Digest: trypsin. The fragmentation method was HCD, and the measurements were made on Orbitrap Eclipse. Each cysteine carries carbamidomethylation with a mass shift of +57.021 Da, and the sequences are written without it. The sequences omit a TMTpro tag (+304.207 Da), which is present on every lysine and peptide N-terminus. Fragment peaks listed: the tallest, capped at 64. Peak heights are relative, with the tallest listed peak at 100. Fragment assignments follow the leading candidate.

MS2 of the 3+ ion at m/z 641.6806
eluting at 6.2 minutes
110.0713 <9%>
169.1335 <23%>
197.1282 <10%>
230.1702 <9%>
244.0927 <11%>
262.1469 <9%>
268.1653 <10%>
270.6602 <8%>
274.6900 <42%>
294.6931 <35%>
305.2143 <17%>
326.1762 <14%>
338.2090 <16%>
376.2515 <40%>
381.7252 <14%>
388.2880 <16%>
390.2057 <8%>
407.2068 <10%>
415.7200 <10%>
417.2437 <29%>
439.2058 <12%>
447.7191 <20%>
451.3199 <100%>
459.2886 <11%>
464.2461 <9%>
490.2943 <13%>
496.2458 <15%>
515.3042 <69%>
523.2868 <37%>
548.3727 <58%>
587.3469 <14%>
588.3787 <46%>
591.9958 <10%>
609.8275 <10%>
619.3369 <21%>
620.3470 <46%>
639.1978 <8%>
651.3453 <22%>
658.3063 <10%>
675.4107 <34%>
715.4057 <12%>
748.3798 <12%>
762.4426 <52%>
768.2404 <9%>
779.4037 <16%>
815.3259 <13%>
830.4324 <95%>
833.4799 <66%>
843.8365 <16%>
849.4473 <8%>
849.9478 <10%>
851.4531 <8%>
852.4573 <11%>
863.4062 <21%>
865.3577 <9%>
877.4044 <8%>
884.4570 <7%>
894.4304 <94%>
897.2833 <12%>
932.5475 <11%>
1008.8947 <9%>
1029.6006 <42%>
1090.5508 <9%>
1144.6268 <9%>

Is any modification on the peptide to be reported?
Yes, as follows: oxidation on M2.

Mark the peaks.
451.32 [y1 +K], 588.38 [y2 +H], 294.69 [y2^2], 675.41 [y3 +S], 338.21 [y3^2], 762.44 [y4 +S], 381.73 [y4^2], 833.48 [y5 +A], 417.24 [y5^2], 932.55 [y6 +V], 1029.60 [y7 +P], 515.30 [y7^2], 1144.63 [y8 +D], 376.25 [b1 +A], 523.29 [b2 +M[+15.9949]], 651.35 [b3 +Q], 779.40 [b4 +Q], 894.43 [b5 +D], 1090.55 [b7 +PV], 459.29 [b2-CH4SO], 587.35 [b3-CH4SO], 715.41 [b4-CH4SO], 830.43 [b5-CH4SO], 877.40 [b5-NH3], 620.35 [parent-CH4SO^3], 169.13 [internal PV-CO], 197.13 [internal PV], 244.09 [internal QD], 268.17 [internal PVA], 110.07 [H immonium], 305.21 [whole tag]

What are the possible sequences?
AM[+15.9949]QQDPVASSHK - 99%